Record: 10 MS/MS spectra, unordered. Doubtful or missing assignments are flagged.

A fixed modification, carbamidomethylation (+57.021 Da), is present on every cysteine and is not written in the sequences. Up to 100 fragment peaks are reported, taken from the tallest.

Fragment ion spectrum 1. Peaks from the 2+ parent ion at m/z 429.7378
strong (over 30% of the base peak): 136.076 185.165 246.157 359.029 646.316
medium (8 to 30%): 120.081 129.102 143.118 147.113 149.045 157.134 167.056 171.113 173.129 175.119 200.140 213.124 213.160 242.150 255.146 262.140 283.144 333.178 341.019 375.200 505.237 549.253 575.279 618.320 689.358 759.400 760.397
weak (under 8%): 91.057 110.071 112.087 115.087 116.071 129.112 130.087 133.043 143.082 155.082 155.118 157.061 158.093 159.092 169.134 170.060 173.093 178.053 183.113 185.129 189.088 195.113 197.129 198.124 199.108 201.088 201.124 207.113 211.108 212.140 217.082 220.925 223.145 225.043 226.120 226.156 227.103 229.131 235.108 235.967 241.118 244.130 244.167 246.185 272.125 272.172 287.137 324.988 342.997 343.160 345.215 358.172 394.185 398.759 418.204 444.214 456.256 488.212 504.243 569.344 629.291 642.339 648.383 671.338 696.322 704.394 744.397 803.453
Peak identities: {"y1": 175.119, "y3": 375.200, "y4": 504.243, "y5": 575.279, "y6": 646.316, "y7": 759.400, "b2": 213.160, "y1-NH3": 158.093, "y2-NH3": 287.137, "y3-NH3": 358.172, "y6-NH3": 629.291, "a2": 185.165, "AAE internal": 272.125, "AAEA internal": 343.160, "imm(R-NH3)": 112.087, "imm(R)": 129.112}
Sequence: VLAAEAER
Match probability: 0.95
Monoisotopic mass: 857.4607 Da; Matched intensity: 26%; Source protein: General transcription factor II-I (Gtf2i, Q9ESZ8)

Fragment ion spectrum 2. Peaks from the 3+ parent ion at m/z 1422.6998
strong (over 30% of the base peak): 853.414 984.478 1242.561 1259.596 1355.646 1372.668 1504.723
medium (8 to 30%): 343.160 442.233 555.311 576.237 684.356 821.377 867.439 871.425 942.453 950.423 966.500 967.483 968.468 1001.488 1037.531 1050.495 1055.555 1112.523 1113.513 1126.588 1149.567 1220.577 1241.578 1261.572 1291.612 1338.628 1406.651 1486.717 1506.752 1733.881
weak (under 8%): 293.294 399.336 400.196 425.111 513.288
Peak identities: none
Sequence: unknown

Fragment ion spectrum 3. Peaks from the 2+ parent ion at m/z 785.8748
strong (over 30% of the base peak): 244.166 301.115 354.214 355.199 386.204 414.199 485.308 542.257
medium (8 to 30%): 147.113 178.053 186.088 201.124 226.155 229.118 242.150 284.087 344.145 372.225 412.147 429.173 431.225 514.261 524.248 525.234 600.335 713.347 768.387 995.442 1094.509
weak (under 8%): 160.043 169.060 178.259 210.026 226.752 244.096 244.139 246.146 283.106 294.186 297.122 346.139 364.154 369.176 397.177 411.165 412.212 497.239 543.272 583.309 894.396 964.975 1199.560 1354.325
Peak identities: none
Sequence: unidentified

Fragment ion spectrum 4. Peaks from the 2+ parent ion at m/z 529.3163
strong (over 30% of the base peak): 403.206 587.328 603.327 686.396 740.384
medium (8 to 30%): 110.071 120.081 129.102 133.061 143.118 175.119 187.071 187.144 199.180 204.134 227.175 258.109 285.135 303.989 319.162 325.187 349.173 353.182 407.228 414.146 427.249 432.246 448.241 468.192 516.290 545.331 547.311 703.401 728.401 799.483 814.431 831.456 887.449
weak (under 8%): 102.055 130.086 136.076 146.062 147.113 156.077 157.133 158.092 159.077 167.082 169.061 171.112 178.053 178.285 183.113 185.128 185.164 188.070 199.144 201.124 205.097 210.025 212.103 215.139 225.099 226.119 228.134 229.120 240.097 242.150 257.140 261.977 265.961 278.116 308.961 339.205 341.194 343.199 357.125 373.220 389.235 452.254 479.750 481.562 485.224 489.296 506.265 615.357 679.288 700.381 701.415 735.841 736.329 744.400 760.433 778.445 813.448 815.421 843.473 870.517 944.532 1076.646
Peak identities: none
Sequence: none found

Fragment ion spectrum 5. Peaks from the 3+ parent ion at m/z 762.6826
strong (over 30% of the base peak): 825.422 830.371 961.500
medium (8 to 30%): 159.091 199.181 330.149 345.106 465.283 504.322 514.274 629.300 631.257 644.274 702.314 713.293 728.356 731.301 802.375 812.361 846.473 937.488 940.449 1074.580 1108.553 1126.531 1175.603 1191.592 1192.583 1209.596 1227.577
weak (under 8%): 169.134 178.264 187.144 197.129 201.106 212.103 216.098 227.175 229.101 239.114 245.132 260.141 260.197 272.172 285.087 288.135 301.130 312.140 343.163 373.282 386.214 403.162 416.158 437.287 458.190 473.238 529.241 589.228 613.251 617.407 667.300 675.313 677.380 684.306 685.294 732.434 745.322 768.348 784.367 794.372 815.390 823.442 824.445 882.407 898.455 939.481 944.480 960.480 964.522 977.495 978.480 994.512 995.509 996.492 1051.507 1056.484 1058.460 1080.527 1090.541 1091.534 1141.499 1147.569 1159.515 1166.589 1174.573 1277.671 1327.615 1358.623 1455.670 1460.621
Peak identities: none
Sequence: unidentified

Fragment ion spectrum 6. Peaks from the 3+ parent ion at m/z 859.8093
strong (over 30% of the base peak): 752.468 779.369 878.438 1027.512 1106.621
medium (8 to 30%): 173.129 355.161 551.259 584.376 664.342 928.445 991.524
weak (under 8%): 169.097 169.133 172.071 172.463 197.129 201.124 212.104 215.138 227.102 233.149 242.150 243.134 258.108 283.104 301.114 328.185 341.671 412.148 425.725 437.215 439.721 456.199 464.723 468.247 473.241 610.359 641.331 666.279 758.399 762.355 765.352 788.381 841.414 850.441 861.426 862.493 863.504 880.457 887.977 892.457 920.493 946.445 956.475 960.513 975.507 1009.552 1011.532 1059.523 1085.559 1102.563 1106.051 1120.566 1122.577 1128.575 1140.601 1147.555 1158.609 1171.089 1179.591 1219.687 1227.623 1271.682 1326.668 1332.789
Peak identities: {"y6": 584.376, "y8": 752.468, "y11": 1106.621, "y12^2": 610.359, "y13": 1332.789, "b2": 201.124, "b10": 1059.523, "y9-NH3": 863.504, "b12-H2O": 1227.623, "a2": 173.129, "ALG internal": 242.150, "PEQ internal": 355.161, "LPEQ internal": 468.247, "PVFE internal": 473.241}
Sequence: TVPVFESVEASVLLPEQPAPALGVK
Match probability: 0.90
Monoisotopic mass: 2576.4102 Da; Matched intensity: 36%; Source protein: Transducin beta-like protein 3 (Tbl3, Q8C4J7)

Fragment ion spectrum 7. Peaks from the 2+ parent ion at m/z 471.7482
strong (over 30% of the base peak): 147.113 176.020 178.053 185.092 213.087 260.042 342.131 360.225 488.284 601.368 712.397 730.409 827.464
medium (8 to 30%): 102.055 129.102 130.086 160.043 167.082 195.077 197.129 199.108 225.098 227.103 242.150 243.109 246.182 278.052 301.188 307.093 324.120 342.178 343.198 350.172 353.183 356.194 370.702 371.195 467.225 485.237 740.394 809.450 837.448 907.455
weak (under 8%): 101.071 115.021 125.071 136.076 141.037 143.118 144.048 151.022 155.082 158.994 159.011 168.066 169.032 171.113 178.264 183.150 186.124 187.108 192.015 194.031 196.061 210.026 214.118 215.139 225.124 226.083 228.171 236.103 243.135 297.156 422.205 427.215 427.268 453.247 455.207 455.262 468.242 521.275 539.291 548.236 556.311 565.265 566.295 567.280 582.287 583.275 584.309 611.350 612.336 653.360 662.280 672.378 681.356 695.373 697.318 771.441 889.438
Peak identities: none
Sequence: unknown

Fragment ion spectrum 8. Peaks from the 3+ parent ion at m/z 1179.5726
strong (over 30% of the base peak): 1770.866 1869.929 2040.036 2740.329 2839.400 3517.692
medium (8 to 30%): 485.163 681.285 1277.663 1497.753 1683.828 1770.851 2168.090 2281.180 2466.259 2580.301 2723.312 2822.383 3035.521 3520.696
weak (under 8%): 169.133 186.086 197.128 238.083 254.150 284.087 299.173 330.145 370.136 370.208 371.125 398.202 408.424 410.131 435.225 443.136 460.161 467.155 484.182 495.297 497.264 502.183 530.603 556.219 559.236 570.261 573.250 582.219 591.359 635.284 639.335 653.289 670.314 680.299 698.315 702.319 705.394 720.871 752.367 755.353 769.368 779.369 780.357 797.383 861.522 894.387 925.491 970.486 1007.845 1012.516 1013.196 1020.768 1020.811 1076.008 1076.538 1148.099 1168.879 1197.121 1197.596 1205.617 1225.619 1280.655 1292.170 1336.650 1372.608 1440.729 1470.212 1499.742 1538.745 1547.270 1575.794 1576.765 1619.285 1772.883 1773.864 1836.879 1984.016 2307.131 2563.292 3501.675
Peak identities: none
Sequence: unidentified

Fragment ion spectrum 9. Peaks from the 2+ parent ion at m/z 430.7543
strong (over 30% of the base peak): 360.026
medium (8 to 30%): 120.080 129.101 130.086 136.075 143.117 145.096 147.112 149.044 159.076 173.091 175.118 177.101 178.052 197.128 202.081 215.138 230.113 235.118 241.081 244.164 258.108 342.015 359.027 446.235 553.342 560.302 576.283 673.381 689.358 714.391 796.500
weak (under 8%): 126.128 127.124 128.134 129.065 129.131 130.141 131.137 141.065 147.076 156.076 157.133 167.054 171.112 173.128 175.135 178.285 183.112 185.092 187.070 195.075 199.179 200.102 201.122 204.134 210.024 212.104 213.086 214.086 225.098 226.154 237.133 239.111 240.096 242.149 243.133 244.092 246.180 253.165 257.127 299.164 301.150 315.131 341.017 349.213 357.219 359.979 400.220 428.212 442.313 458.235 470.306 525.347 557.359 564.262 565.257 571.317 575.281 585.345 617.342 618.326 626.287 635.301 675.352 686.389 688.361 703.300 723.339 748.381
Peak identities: none
Sequence: not identified

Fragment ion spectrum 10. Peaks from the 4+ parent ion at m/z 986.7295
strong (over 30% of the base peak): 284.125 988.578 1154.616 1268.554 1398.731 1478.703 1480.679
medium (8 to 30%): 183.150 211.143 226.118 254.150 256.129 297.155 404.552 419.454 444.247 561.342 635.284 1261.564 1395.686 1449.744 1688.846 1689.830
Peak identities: none
Sequence: not identified

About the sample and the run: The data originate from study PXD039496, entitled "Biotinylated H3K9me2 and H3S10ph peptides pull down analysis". The origin of the sample is Mus musculus. Proteins were digested with trypsin. The measurements were made on Orbitrap Fusion Lumos. Multiply charged fragments may be listed at their singly charged m/z, since the data were charge-deconvoluted.